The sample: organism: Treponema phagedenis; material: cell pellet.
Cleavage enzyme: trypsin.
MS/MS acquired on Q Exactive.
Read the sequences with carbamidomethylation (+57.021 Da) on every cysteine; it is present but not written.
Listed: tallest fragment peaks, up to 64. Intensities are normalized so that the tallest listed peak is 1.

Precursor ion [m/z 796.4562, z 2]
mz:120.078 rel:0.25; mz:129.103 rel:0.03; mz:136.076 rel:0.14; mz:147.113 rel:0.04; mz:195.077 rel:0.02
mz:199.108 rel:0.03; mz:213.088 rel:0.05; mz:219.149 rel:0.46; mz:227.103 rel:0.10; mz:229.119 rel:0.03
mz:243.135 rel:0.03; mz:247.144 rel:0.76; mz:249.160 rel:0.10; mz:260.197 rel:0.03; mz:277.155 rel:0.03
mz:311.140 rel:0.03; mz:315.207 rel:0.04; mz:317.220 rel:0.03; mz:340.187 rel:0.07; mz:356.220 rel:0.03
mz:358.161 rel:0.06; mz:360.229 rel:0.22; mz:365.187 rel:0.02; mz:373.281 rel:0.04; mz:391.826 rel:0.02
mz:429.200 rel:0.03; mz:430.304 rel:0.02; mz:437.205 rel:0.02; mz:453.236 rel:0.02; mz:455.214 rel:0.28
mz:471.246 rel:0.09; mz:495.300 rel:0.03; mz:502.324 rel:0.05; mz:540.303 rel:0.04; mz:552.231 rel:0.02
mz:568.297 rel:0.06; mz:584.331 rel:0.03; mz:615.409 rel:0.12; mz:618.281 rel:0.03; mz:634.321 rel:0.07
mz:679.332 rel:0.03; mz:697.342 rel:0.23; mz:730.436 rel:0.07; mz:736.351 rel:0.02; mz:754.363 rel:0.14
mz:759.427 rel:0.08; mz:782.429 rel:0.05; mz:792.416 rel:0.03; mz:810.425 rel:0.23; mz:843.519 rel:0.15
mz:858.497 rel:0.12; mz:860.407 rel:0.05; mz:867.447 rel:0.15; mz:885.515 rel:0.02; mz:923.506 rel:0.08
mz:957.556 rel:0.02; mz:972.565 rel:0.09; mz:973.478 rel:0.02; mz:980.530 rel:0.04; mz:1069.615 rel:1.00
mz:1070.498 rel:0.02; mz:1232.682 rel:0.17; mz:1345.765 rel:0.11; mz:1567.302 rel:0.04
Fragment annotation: [(147.113, "y1"), (260.197, "y2"), (373.281, "y3"), (502.324, "y4"), (615.409, "y5"), (730.436, "y6"), (843.519, "y7"), (972.565, "y8"), (1069.615, "y9"), (1232.682, "y10"), (1345.765, "y11"), (247.144, "b2"), (360.229, "b3"), (129.103, "y1-H2O"), (219.149, "a2"), (199.108, "PE-CO internal"), (227.103, "PE internal"), (229.119, "LD internal"), (243.135, "EL internal"), (249.160, "LY-CO internal"), (277.155, "LY internal"), (340.187, "PEL internal"), (356.220, "LEL internal"), (358.161, "ELD internal"), (455.214, "PELD internal"), (471.246, "ELDL internal"), (568.297, "PELDL internal"), (697.342, "PELDLE internal"), (136.076, "immonium Y")]
Plausible peptides:
1. FVLYPELDLELLK (0.99)
Formula: C78H122N14O21
Matched intensity: 71%
Protein match: Serine hydroxymethyltransferase (glyA, A0A0B7GS79)
Residues whose order the peaks leave open: F1-V2